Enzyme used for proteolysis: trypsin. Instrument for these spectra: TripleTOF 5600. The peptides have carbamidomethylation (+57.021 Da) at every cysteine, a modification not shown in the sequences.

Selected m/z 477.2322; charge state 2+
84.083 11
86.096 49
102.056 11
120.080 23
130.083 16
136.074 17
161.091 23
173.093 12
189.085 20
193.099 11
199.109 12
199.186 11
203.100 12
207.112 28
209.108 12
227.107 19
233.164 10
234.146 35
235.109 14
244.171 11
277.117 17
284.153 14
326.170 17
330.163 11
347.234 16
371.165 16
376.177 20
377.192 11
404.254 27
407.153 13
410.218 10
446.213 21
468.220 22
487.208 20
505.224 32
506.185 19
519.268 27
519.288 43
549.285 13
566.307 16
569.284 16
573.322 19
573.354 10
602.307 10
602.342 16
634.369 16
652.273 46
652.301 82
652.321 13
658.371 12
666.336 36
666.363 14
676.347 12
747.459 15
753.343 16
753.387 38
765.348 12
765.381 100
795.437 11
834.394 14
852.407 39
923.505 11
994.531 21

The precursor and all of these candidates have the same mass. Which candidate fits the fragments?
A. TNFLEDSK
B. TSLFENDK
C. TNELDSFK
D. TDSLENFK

The peptide is TSLFENDK (B). Matched b and y fragment ions: 2 for A, 6 for B, 1 for C and 1 for D.

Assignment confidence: very high
Labelled peaks:
- 86.096: imm. L/I
- 102.056: imm. E
- 120.080: imm. F
- 161.091: a2
- 189.085: b2
- 376.177: y3
- 468.220: parent-H2O 2+
- 487.208: y4-H2O
- 505.224: y4
- 506.185: internal-FEND
- 652.301: y5
- 765.381: y6
- 834.394: y7-H2O
- 852.407: y7